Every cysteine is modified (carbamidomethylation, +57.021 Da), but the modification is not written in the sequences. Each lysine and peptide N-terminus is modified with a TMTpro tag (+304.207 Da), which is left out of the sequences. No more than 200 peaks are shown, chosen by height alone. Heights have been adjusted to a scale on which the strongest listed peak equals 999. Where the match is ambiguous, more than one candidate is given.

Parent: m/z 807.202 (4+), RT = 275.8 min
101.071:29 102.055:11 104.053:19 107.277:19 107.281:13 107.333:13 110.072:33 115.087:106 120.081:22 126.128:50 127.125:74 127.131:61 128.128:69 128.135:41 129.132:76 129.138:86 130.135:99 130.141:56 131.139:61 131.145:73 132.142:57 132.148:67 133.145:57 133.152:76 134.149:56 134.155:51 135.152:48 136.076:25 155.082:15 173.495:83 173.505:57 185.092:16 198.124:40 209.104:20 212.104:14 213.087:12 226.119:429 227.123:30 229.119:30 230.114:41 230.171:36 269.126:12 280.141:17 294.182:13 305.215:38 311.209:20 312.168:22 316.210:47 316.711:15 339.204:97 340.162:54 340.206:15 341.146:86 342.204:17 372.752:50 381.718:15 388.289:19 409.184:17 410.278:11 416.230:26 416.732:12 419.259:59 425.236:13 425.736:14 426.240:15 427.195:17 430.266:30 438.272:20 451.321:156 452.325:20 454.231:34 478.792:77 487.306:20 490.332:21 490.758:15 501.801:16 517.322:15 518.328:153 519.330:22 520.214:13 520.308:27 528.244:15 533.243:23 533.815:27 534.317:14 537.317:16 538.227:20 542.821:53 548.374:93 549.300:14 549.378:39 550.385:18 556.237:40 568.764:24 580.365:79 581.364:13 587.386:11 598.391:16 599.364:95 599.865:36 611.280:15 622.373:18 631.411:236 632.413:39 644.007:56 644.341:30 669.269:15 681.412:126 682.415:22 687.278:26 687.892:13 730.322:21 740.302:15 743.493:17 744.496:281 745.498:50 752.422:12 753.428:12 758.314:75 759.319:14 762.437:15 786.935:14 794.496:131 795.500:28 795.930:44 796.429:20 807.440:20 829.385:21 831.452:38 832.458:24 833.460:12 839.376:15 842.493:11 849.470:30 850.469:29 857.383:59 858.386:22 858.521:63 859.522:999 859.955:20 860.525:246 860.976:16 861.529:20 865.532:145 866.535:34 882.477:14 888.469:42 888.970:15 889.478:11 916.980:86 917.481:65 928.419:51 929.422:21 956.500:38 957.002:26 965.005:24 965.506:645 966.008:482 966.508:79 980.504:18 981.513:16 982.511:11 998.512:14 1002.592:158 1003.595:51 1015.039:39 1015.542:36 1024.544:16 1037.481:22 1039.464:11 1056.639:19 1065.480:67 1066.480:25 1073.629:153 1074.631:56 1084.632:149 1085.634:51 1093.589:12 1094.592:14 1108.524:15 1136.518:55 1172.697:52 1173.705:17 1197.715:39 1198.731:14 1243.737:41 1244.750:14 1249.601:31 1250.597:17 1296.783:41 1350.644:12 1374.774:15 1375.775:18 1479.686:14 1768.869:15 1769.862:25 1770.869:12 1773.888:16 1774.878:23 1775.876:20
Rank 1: NVLLDPQLVPGGGASEMAVAHALTEK (very strong, 99%)
PTMs: only the fixed ones
Formula: C130[13C]14H239N33[15N]4O43S
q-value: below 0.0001
Assignments: [(859.52, "b5"), (965.51, "y17^2"), (966.01, "y17^2 13C"), (226.12, "PQ internal"), (744.50, "b4"), (860.53, "b5 13C"), (631.41, "b3"), (1002.59, "y6"), (451.32, "y1"), (518.33, "b2"), (1073.63, "y7"), (1084.63, "b7"), (865.53, "y5"), (794.50, "y4"), (681.41, "y3"), (130.14, "reporter"), (339.20, "PQL internal"), (916.98, "y16^2"), (129.14, "reporter"), (341.15, "DPQ internal"), (966.51, "y17^2 13C2"), (580.37, "y2"), (129.13, "reporter"), (133.15, "reporter"), (127.13, "reporter"), (131.15, "reporter"), (128.13, "reporter"), (132.15, "reporter"), (917.48, "y16^2 13C"), (127.13, "reporter"), (131.14, "reporter"), (419.26, "b1"), (133.15, "reporter"), (132.14, "reporter"), (644.01, "y17^3"), (130.14, "reporter"), (1074.63, "y7 13C"), (134.15, "reporter"), (340.16, "PGGGA internal"), (1172.70, "y8"), (1003.60, "y6 13C"), (134.16, "reporter"), (1085.63, "b7 13C"), (745.50, "b4 13C"), (126.13, "reporter"), (135.15, "reporter"), (795.93, "y12^2"), (888.47, "y15^2"), (1243.74, "y9"), (1296.78, "b9"), (128.14, "reporter"), (198.12, "PQ-CO internal"), (1015.04, "y18^2"), (632.41, "b3 13C"), (1197.72, "b8"), (956.50, "y17-H2O^2"), (831.45, "y13^2"), (305.22, "intact tag"), (1015.54, "y18^2 13C"), (454.23, "LDPQ internal"), (866.54, "y5 13C"), (110.07, "H immonium"), (644.34, "y17^3 13C"), (229.12, "LD internal"), (227.12, "PQ internal 13C"), (101.07, "Q immonium"), (795.50, "y4 13C"), (957.00, "y17-H2O^2 13C"), (519.33, "b2 13C"), (682.42, "y3 13C"), (490.33, "a2"), (438.27, "PQLV internal"), (209.10, "AH internal"), (452.33, "y1 13C"), (796.43, "y12^2 13C"), (861.53, "b5 13C2"), (859.96, "y14^2"), (1056.64, "a7"), (104.05, "M immonium"), (622.37, "y9^2"), (1375.78, "y10 13C"), (1173.71, "y8 13C"), (427.20, "PGGGAS internal"), (342.20, "LLD internal"), (280.14, "AHA internal"), (185.09, "DP-CO internal"), (501.80, "y6^2"), (537.32, "y7^2"), (340.21, "PQL internal 13C"), (888.97, "y15^2 13C"), (1374.77, "y10"), (155.08, "PG internal"), (212.10, "PGG internal"), (1244.75, "y9 13C"), (581.36, "y2 13C"), (687.89, "y10^2"), (213.09, "DP internal"), (269.13, "PGGG internal"), (842.49, "b5-NH3"), (102.06, "E immonium"), (889.48, "y15^2 13C2")]

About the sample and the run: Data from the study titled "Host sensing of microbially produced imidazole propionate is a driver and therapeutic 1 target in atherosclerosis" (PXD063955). Species: Mus musculus. Cleaved with trypsin. MS2 spectra: HCD, acquired on Orbitrap Fusion.